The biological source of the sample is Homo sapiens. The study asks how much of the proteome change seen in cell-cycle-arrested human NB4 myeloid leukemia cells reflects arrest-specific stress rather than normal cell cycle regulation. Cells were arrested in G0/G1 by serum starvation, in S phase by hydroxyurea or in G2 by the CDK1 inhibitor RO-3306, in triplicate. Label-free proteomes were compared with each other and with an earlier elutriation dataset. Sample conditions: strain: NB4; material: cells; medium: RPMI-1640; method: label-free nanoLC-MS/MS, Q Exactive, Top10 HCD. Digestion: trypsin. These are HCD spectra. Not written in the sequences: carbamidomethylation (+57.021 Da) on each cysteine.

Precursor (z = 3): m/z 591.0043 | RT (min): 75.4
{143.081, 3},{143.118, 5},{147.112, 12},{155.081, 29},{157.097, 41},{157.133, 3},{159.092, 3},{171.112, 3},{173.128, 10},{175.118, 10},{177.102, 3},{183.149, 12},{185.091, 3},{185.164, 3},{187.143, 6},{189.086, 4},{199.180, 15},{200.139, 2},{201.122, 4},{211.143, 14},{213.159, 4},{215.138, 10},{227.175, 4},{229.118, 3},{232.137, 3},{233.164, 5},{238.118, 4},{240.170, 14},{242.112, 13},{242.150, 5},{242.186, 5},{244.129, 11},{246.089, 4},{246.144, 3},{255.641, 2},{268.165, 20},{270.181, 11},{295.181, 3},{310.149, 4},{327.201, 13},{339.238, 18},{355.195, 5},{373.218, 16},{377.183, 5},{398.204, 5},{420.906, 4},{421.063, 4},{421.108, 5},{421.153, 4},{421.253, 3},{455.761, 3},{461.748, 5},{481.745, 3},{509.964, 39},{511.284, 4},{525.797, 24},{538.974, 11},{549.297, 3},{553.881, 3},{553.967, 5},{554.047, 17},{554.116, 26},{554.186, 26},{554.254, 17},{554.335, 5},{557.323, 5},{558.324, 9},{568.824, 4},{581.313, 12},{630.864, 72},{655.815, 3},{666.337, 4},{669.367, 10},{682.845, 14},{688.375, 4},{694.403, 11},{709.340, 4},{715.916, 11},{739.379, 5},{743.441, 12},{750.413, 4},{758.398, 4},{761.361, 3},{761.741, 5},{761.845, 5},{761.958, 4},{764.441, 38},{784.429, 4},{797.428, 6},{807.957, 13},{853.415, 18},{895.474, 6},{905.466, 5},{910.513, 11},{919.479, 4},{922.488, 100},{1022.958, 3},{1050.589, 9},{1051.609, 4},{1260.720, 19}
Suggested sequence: (+43.01)-LSPGIPLKPMLAHPTR - 99%
Formula: C80H135N23O20S; Precursor error: -3.6 ppm; Share of listed intensity explained: 50%; Neutral mass: 1769.991 Da; Stretches of unproven order: P6-L7, P9-M10, P14-T15
Peak labels: y8 at 922.488; y11(2+) at 630.864; b1 at 157.097; y14(3+) at 509.964; y14(2+) at 764.441; y9(2+) at 525.797; int PGI at 268.165; y11 at 1260.720; int PLK at 339.238; y3 at 373.218; y15(2+) at 807.957; int SPG at 242.112; y5 at 581.313; b2 at 244.129; y13(2+) at 715.916; y6 at 694.403; y15(3+) at 538.974; y1 at 175.118; y9 at 1050.589; int SPGI at 355.195; y8-17 at 905.466; b4 at 398.204; y8(2+) at 461.748; b5 at 511.284; y4(2+) at 255.641